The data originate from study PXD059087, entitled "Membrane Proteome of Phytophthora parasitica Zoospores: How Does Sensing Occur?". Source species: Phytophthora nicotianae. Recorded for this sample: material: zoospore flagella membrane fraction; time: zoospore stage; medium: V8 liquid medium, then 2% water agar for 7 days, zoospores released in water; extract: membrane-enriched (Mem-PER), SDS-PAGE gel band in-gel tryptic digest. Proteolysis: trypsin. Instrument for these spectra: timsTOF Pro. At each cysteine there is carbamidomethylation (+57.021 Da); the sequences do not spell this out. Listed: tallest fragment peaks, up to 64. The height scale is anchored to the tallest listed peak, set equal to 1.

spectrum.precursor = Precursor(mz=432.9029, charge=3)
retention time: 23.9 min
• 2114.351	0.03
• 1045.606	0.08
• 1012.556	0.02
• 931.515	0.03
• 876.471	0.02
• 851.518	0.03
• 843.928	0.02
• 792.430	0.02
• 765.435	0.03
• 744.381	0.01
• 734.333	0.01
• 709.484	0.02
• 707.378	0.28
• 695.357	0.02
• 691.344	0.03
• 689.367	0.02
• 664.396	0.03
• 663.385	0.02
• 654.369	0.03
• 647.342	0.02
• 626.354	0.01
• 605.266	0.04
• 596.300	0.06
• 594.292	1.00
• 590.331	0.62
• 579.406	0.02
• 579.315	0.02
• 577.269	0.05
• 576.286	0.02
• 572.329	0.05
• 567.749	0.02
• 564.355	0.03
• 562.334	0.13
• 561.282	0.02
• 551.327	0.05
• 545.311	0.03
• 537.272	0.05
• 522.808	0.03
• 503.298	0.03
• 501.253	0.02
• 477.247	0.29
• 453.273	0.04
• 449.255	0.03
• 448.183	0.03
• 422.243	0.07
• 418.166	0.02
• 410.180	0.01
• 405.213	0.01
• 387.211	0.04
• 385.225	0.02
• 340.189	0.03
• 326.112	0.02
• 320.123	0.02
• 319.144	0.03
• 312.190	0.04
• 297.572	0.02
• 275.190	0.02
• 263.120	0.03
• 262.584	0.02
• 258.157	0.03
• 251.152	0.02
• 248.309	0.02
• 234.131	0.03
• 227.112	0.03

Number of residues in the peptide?
The peptide is 11 residues long.

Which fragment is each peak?
y3 +FQK = 422.243 | y4 +D = 537.272 | y5 +G = 594.292 | y6 +L = 707.378 | b2 +LH = 251.152 | b4 +PE = 477.247 | b5 +I = 590.331 | y3-NH3 = 405.213 | y5-H2O = 576.286 | y5-NH3 = 577.269 | y6-H2O = 689.367 | b5-H2O = 572.329 | a4 = 449.255 | internal PEI = 340.189 | internal GDFQ = 448.183 | internal PEIL = 453.273

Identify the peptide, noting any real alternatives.
#1 LHPEILGDFQK, very strong, 99%

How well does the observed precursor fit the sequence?
m/z (calc) = 432.9031; error = -0.4 ppm.

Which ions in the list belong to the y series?
y3, y4, y5 and y6.

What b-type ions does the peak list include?
b2, b4 and b5.